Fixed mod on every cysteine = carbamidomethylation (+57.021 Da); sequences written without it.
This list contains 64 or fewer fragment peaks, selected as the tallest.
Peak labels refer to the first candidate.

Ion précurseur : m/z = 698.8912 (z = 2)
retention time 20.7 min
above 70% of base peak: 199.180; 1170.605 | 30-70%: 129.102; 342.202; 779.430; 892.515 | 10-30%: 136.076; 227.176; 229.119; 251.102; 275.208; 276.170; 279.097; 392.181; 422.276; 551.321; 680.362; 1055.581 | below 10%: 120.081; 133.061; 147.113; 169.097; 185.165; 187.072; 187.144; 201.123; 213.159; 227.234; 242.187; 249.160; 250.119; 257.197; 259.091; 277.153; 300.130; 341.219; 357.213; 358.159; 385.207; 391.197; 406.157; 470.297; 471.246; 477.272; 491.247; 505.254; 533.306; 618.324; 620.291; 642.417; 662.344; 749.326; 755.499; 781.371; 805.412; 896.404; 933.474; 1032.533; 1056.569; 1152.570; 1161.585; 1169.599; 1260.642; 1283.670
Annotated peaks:
m/z 147.113: y1
m/z 275.208: y2
m/z 422.276: y3
m/z 551.321: y4
m/z 680.362: y5
m/z 779.430: y6
m/z 892.515: y7
m/z 1055.581: y8
m/z 1170.605: y9
m/z 227.176: b2
m/z 342.202: b3
m/z 129.102: y1-H2O
m/z 257.197: y2-H2O
m/z 533.306: y4-H2O
m/z 199.180: a2
m/z 185.165: int(LV-CO)
m/z 201.123: int(IN[+0.9840]-CO)
m/z 213.159: int(LV)
m/z 229.119: int(IN[+0.9840])
m/z 249.160: int(YL-CO)
m/z 251.102: int(N[+0.9840]Y-CO)
m/z 259.091: int(EE)
m/z 276.170: int(FK)
m/z 277.153: int(YL)
m/z 279.097: int(N[+0.9840]Y)
m/z 358.159: int(VEE)
m/z 392.181: int(IN[+0.9840]Y)
m/z 471.246: int(LVEE)
m/z 491.247: int(N[+0.9840]YLV)
m/z 120.081: F immonium
m/z 136.076: Y immonium
Best hit: LIN[+0.9840]YLVEEFKK
Confidence: 99%
PTMs: deamidation on N3 | Chemical formula: C67H105N13O19 | Calculated mass: 1395.7650 Da | Precursor mass error: +2.1 ppm | Bond coverage: 9 of 10 | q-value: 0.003 | Protein match: Chaperone protein DnaK (dnaK, P0A6Z0) | Residues: 236-246

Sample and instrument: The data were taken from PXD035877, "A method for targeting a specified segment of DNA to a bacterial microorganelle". Taxon: Escherichia coli. Experimental condition: strain: JW0336 (Keio collection, lacI deletion); material: affinity-purified Pdu microcompartments; treatment: L-arabinose induction; dose: 0.4% L-arabinose; time: 1 h induction; medium: M9 minimal medium with 0.2% glucose; extract: SDS-PAGE gel band tryptic digest; method: nanoLC C18, solariX XR FT-ICR, HCD MS/MS. The digest was prepared with trypsin. Tandem mass spectra were obtained by HCD.